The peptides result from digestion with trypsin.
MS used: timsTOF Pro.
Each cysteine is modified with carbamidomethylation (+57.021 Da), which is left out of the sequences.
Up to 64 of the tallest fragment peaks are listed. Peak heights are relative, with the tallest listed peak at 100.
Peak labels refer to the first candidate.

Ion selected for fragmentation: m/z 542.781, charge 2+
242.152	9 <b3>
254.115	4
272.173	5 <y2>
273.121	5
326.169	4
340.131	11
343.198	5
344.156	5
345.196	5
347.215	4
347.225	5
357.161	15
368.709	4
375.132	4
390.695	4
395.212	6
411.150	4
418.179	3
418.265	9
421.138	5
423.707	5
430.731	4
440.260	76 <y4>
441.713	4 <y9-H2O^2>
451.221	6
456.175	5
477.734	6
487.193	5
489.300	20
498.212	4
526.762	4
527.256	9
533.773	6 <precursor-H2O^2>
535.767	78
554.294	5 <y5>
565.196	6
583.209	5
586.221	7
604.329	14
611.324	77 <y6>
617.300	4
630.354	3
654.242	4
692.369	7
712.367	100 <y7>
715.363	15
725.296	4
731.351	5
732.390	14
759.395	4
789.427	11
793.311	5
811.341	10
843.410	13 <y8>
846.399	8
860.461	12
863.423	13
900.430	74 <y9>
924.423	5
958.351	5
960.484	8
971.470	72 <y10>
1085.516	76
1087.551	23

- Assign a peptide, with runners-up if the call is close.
  * IAGMTGNPAPR, 99%